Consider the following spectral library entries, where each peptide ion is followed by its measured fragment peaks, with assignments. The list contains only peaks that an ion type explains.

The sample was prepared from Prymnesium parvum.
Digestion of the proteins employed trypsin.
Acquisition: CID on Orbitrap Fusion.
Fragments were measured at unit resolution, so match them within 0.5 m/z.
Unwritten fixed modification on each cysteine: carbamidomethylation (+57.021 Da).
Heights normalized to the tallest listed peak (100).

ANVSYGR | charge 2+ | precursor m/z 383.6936
169.1 8 b2-NH3+
175.1 8 y1+
186.1 57 b2+
232.1 10 y2+
257.0 12 a3+
285.2 46 b3+
355.2 20 b4-NH3+
372.2 13 b4+
374.7 75 parent-H2O++
395.2 42 y3+
482.2 100 y4+
535.3 3 b5+
581.3 64 y5+
582.4 3 y5+ isotope
592.2 4 b6+
Assignment confidence: confident, 99%

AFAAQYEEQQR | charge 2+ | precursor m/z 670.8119
219.2 22 b2+
290.2 28 b3+
303.2 22 y2+
333.3 6 a4+
361.2 24 b4+
414.2 7 y3-NH3+
431.2 23 y3+
432.3 5 y3+ isotope
472.1 9 b5-NH3+
489.2 35 b5+
490.2 9 b5+ isotope
490.9 5 y7++
526.2 8 y8++
543.2 8 y4-NH3+
560.3 36 y4+
561.2 15 y4+ isotope
652.4 35 b6+
662.3 75 parent-H2O++
689.3 53 y5+
690.3 16 y5+ isotope
781.4 30 b7+
852.4 100 y6+
853.4 25 y6+ isotope
910.3 10 b8+
980.5 48 y7+
981.5 18 y7+ isotope
1038.6 12 b9+
1051.6 22 y8+
1122.6 13 y9+
1123.7 7 y9+ isotope
1166.6 13 b10+
1167.5 9 b10+ isotope
Assignment confidence: confident, 99%